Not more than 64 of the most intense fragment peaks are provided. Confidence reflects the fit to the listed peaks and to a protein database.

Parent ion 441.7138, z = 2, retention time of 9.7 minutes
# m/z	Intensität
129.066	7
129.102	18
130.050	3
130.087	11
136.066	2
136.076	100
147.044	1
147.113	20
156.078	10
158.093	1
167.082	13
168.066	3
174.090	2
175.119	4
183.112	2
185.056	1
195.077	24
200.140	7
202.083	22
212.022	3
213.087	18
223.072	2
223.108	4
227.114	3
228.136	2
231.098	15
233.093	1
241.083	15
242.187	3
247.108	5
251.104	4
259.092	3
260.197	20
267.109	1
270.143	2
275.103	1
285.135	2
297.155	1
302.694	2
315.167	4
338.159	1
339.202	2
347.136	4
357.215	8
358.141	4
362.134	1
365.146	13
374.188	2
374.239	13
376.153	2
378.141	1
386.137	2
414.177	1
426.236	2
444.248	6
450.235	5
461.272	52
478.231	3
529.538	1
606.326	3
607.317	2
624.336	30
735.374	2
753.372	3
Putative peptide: EEYSNLK (0.99)
PTMs: none
Mass error: -0.0 ppm
Intensity explained: 74%
Fragment assignments:
136.08  immonium Y
461.27  y4
624.34  y5
202.08  int(SN)
260.20  y2
147.11  y1
129.10  y1-H2O
241.08  b2-H2O
231.10  a2
365.15  int(YSN)
374.24  y3
130.09  y1-NH3
357.22  y3-NH3
200.14  int(NL-CO)
444.25  y4-NH3
223.11  int(YS-CO)
315.17  int(SNL)
347.14  int(YSN-H2O)
251.10  int(YS)
606.33  y5-H2O
478.23  int(YSNL)
753.37  y6
242.19  y2-H2O
259.09  b2
228.14  int(NL)
735.37  y6-H2O
297.16  int(SNL-H2O)
233.09  int(YS-H2O)

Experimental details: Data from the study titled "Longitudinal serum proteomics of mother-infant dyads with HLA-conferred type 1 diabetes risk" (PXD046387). Sample from Homo sapiens. The sample: material: serum; clinical group: HLA-conferred type 1 diabetes risk; time: time of delivery. Digestion was done with trypsin. Spectra from Q Exactive HF, fragmentation method HCD.